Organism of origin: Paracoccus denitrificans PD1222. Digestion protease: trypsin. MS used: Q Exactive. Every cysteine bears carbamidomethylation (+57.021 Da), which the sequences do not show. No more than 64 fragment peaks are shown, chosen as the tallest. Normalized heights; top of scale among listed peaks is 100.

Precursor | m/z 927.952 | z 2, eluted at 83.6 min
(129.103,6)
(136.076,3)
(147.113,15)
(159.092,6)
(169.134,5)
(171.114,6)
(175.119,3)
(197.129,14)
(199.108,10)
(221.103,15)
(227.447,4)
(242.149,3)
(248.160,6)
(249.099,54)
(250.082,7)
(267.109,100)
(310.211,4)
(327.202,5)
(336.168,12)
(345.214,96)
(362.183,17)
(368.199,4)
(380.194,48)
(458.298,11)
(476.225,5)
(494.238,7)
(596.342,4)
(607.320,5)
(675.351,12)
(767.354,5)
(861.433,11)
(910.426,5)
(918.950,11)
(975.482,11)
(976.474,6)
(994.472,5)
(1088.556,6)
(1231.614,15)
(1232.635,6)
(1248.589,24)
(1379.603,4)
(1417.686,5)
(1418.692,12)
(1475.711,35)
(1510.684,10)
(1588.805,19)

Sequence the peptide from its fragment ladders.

Precursor: m/z 927.952; charge: 2+; neutral mass: 1853.889 Da.

y series, read from the C-terminus, beginning at water plus a proton (19.018):
y1 147.113: +128.095 = K
y2 248.160: +101.047 = T
y3 345.214: +97.054 = P
y4 458.298: +113.084 = L/I
y6 675.351: +217.053 = a gap that may be C(+57.02) + G (this step gives no order)
y7 861.433: +186.082 = W
y8 975.482: +114.049 = N
y9 1088.556: +113.074 = L/I
y10 1248.589: +160.033 = C(+57.02)
y12 1418.692: +170.103 = a gap that may be A + V, or G + L/I (this step gives no order)
y13 1475.711: +57.019 = G
y14 1588.805: +113.094 = L/I
Subtracting the last y ion from MH+: 266.09 = a gap that may be E + H (this step gives no order)

b ions: N-terminus first, starting mass one proton (1.007):
b2 267.109: +266.102 = a gap that may be E + H (this step gives no order)
b3 380.194: +113.085 = L/I
b(n) 494.238: +114.044 = a gap consistent with N, or G + G
b(n) 607.320: +113.082 = L/I
b(n) 767.354: +160.034 = C(+57.02)
b(n) 994.472: +227.118 = a gap that may be L/I + N, or Q + V (this step gives no order)
b(n) 1510.684: +516.212 = a gap, left open
Interval from the last b ion to the full peptide (MH+ less H2O): 326.20 = a gap, left open

From b 494.238, y 1418.692 and the neutral mass: 57.03 = G

Together the steps give <gap 266.102>LGGLCLNW<gap 217.053>LPTK, with each open stretch written as its mass. Leu and Ile weigh the same, so both are written L.

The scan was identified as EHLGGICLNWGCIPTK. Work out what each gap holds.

EH weighs 266.102, for the gap of 266.102.
GC[Carbamidomethyl] weighs 217.052, for the gap of 217.053.
Total: 1853.892 Da calculated, 1853.889 Da from the precursor.

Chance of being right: 99%
Marked peaks: 147.11 -> y1 | 248.16 -> y2 | 345.21 -> y3 | 458.30 -> y4 | 675.35 -> y6 | 861.43 -> y7 | 975.48 -> y8 | 1088.56 -> y9 | 1248.59 -> y10 | 1418.69 -> y12 | 1475.71 -> y13 | 1588.81 -> y14 | 267.11 -> b2 | 380.19 -> b3 | 494.24 -> b5 | 607.32 -> b6 | 767.35 -> b7 | 994.47 -> b9 | 1510.68 -> b13 | 129.10 -> y1-H2O | 327.20 -> y3-H2O | 249.10 -> b2-H2O | 362.18 -> b3-H2O | 476.23 -> b5-H2O | 976.47 -> b9-H2O | 1379.60 -> b12-H2O | 918.95 -> precursor-H2O++ | 171.11 -> LG internal | 199.11 -> PT internal | 159.09 -> imm(W)